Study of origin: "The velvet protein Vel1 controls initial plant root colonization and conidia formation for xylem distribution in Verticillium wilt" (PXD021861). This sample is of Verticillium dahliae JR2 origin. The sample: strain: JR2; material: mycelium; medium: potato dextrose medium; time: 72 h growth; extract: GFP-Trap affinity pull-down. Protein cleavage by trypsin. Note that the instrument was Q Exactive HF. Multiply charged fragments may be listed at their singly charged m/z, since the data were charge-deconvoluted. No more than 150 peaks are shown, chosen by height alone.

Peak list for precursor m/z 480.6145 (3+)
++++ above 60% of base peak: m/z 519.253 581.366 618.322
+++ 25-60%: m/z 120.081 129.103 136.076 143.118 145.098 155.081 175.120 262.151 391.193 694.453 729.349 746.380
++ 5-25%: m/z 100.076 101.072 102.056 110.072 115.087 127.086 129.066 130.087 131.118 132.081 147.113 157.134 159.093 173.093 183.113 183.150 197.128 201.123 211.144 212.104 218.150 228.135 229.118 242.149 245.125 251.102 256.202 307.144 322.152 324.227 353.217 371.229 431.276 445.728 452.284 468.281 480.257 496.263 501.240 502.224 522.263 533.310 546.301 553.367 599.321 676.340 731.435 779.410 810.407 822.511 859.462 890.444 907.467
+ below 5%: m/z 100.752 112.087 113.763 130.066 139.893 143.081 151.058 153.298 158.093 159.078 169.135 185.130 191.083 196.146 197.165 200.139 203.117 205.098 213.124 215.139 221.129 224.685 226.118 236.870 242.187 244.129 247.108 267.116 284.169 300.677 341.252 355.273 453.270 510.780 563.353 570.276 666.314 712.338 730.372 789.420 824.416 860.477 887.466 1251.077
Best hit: KLEPLLQVQESR
Probability: 0.90
Other possibilities: -
Mods: none | Molecular formula: C63H110N18O20 | Calculated monoisotopic mass: 1438.8144 Da | Mass error: +5.1 ppm | Explained intensity: 48% | Cleavages seen: 10 of 11 | Order not shown by the fragments: K1-L2
Interpreted peaks: y1+ 175.120; y2+ 262.151; y3+ 391.193; y4+ 519.253; y5+ 618.322; y6+ 746.380; y7+ 859.462; b2+ 242.187; b3+ 371.229; b4+ 468.281; b5+ 581.366; b6+ 694.453; b7+ 822.511; y1-NH3+ 158.093; y2-NH3+ 245.125; y4-H2O+ 501.240; y4-NH3+ 502.224; y6-NH3+ 729.349; b3-H2O+ 353.217; b5-H2O+ 563.353; b8-H2O++ 452.284; a5+ 553.367; internal PL-CO 183.150; internal QV-CO 200.139; internal PL 211.144; internal QV 228.135; internal LQ 242.149; internal PLL 324.227; internal LEPL 453.270; immonium Q 101.072; immonium E 102.056; immonium R-NH3 112.087